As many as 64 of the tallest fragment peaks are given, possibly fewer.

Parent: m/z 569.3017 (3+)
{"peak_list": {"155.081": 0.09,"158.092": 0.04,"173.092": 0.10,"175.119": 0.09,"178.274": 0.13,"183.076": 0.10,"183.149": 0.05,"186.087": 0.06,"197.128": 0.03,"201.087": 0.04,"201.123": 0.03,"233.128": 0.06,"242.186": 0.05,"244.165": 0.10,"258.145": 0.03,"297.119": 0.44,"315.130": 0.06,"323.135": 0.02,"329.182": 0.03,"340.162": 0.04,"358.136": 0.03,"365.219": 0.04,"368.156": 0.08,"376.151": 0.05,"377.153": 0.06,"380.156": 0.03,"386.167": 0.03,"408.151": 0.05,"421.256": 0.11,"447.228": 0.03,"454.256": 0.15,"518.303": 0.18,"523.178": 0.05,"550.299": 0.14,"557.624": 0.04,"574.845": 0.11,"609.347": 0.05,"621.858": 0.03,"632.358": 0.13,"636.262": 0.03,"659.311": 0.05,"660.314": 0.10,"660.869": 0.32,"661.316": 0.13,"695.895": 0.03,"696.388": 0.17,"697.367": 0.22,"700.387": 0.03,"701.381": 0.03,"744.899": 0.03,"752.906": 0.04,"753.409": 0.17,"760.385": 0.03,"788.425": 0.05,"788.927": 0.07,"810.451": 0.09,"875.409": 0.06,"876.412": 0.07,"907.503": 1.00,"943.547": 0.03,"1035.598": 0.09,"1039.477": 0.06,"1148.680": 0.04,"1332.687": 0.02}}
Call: EANAGN[Deamidated]LKPLFEFVR
Conf.: 99%
Alternatives: nothing close
PTMs: deamidation on N6
Chemical formula: C78H120N20O23
Theoretical neutral mass: 1704.8835 Da
Precursor mass error: -0.1 ppm
Share of listed intensity explained: 70%
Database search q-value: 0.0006
Neutral mass: 1704.883 Da
Residues the ladder does not order: F13-V14
Fragment assignments: {"158.092": "y1-NH3", "173.092": "a2", "175.119": "y1", "183.076": "b2-H2O", "186.087": "int. AN", "201.087": "b2", "242.186": "int. LK", "297.119": "b3-H2O", "315.130": "b3", "358.136": "int. NAGN[Deamidated]", "368.156": "b4-H2O", "386.167": "b4", "421.256": "y3", "454.256": "y7++", "518.303": "y8++", "550.299": "y4", "574.845": "y9++", "632.358": "y10++", "660.869": "y11++", "696.388": "y12++", "697.367": "y5", "744.899": "y13-NH3++", "753.409": "y13++", "788.927": "y14++", "810.451": "y6", "907.503": "y7", "1035.598": "y8", "1148.680": "y9"}

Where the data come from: Enzyme used for proteolysis: trypsin. Mass spectrometer: Orbitrap Fusion Lumos.